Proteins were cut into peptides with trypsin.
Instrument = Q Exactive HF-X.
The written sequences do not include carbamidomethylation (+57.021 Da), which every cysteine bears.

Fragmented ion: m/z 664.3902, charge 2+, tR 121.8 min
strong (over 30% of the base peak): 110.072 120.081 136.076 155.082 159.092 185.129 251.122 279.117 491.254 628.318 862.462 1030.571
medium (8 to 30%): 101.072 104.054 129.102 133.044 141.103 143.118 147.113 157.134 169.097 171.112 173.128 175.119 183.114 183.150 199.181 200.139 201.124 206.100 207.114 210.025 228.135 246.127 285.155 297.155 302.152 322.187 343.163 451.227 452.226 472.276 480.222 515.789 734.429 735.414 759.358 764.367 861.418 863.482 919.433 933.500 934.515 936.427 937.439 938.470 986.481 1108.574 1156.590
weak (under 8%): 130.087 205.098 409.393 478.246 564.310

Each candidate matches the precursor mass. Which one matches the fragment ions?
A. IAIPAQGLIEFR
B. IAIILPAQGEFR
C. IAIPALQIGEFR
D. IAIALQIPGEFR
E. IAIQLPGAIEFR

The answer is A. How many b and y ions match? 10 for A, 6 for B, 8 for C, 6 for D and 7 for E.

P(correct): 99%
Interpreted peaks: 1030.571 = y9+ | 120.081 = imm F | 185.129 = b2+ | 862.462 = y7+ | 933.500 = y8+ | 734.429 = y6+ | 515.789 = y9++ | 175.119 = y1+ | 101.072 = imm Q | 322.187 = y2+ | 157.134 = a2+ | 297.155 = int PAQ | 451.227 = y3+ | 564.310 = y4+